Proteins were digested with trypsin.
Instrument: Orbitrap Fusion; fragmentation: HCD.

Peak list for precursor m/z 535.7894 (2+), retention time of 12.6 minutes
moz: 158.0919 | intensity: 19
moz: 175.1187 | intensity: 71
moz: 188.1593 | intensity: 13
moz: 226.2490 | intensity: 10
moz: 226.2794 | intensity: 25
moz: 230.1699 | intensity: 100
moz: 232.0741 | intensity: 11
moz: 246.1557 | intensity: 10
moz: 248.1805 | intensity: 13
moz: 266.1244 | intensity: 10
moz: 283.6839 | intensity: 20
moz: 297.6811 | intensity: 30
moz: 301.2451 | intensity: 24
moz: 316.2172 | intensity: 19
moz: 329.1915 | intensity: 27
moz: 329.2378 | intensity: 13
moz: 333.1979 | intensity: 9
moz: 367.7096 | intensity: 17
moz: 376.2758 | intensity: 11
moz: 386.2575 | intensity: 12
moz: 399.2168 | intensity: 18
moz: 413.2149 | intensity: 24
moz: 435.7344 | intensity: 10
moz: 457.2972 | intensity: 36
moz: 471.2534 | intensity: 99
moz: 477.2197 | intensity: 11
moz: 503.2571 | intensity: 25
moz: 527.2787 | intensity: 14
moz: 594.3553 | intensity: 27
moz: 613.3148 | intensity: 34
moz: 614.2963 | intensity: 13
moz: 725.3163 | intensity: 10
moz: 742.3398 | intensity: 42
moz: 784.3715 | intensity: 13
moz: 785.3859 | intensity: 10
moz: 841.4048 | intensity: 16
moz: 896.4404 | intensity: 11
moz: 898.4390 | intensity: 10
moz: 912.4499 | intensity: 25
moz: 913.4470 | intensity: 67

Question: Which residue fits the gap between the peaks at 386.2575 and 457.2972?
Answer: The residue matching the gap of 71.0397 is alanine (A), residue mass 71.0371.

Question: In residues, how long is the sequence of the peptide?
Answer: It contains 8 residues.

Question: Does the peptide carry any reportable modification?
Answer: Yes (a TMT 6/10/11-plex tag on the N-terminus and carbamidomethylation on C6).

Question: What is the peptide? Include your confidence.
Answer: [+229.1629]-VGAHAC[+57.0215]AR 99%

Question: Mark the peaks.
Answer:
175.12	y1
246.16	y2
477.22	y4
742.34	y7
329.24	b1
386.26	b2
457.30	b3
594.36	b4
297.68	b4 2+
333.20	b5 2+
413.21	b6 2+
158.09	y1-NH3
725.32	y7-NH3
301.25	a1
527.28	precursor-NH3 2+
266.12	internal GAH
230.17	tag ion

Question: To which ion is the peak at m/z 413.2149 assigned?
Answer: The ion b6 2+ accounts for m/z 413.2149: the first 6 residues (VGAHAC), charge 2+.

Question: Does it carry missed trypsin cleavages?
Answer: Zero.